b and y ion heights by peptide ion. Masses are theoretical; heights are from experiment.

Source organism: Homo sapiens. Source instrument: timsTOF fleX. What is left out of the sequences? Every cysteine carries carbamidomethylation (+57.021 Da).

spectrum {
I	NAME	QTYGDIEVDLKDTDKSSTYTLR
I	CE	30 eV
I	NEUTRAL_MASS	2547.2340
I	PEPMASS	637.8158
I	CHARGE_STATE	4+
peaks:
	552.314	67 (y4)
	643.815	70 (y11 2+)
	707.862	83 (y12 2+)
	740.394	59 (y6)
	821.918	61 (y14 2+)
	827.426	49 (y7)
	871.452	60 (y15 2+)
	1050.029	100 (y18 2+)
	1070.548	48 (y9)
	1286.622	47 (y11)
}

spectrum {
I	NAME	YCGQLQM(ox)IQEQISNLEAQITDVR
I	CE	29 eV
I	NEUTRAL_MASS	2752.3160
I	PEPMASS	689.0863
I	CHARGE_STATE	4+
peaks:
	366.206	95 (y6 2+)
	389.214	71 (y3)
	490.262	84 (y4)
	509.181	45 (b4)
	603.346	76 (y5)
	622.265	39 (b5)
	623.325	76 (y11 2+)
	731.405	100 (y6)
	750.324	65 (b6)
	802.442	71 (y7)
	808.418	56 (y14 2+)
	897.359	40 (b7)
	931.484	47 (y8)
	1010.443	39 (b8)
	1044.568	11 (y9)
	1138.502	12 (b9)
	1158.611	25 (y10)
	1267.545	49 (b10)
}

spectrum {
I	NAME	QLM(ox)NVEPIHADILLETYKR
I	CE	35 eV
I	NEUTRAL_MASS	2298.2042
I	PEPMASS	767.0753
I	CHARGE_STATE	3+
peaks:
	389.185	25 (b3)
	405.229	20 (y6 2+)
	503.228	4 (b4)
	539.771	4 (b9 2+)
	567.325	4 (y4)
	602.297	18 (b5)
	679.875	29 (y11 2+)
	689.345	100 (b12 2+)
	696.367	20 (y5)
	731.339	19 (b6)
	784.943	30 (y13 2+)
	802.429	16 (b14 2+)
	809.452	11 (y6)
	849.465	20 (y14 2+)
	866.951	26 (b15 2+)
	898.999	17 (y15 2+)
	922.536	39 (y7)
	956.020	23 (y16 2+)
	1029.538	24 (y17 2+)
	1035.620	31 (y8)
	1086.080	16 (y18 2+)
	1150.647	11 (y9)
	1221.684	18 (y10)
}

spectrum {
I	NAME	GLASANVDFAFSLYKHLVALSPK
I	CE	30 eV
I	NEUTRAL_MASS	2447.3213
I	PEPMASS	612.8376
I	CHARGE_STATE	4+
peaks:
	242.150	39 (b3)
	244.166	69 (y2)
	331.198	83 (y3)
	444.282	58 (y4)
	515.319	31 (y5)
	578.348	77 (y10 2+)
	613.330	37 (b7)
	614.387	27 (y6)
	634.890	62 (y11 2+)
	678.406	82 (y12 2+)
	727.471	25 (y7)
	728.357	32 (b8)
	751.940	56 (y13 2+)
	787.459	100 (y14 2+)
	860.993	70 (y15 2+)
	864.530	70 (y8)
	875.426	25 (b9)
	918.506	49 (y16 2+)
	967.512	14 (b18 2+)
	968.041	18 (y17 2+)
	1025.062	27 (y18 2+)
	1155.688	23 (y10)
	1355.805	7 (y12)
}

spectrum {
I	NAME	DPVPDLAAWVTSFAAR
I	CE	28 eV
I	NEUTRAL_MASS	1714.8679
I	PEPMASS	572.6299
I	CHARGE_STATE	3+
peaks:
	232.634	42 (y4 2+)
	312.155	61 (b3)
	317.193	35 (y3)
	326.674	43 (y6 2+)
	409.208	16 (b4)
	464.262	30 (y4)
	469.248	27 (y8 2+)
	524.235	22 (b5)
	551.294	63 (y5)
	637.319	48 (b6)
	652.341	100 (y6)
	654.341	30 (y12 2+)
	702.867	13 (y13 2+)
	708.356	29 (b7)
	751.410	74 (y7)
	752.401	38 (y14 2+)
	779.393	93 (b8)
	937.489	15 (y8)
	965.473	25 (b9)
	1008.526	44 (y9)
	1064.541	35 (b10)
	1079.563	5 (y10)
}